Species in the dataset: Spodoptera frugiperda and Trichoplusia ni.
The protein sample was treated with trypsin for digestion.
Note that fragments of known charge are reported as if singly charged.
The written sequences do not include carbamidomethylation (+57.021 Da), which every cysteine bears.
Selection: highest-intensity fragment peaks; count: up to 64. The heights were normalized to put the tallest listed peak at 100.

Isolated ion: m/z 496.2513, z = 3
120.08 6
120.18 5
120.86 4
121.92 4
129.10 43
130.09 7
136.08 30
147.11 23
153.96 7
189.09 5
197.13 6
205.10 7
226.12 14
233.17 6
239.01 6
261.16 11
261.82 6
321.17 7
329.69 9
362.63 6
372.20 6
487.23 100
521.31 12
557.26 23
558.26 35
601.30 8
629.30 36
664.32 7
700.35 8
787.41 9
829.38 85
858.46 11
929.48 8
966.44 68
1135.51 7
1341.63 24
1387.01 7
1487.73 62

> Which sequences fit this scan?
RSQDAAAEHFLNK 99%

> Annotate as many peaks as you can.
120.08 imm. F, 129.10 y1-H2O, 130.09 y1-NH3, 147.11 y1, 261.16 y2, 321.17 y5-NH3²⁺, 329.69 y5²⁺, 372.20 b3, 487.23 b4, 521.31 y4, 557.26 b10²⁺, 558.26 b5, 629.30 b6, 700.35 b7, 787.41 y6, 829.38 b8, 858.46 y7, 929.48 y8, 966.44 b9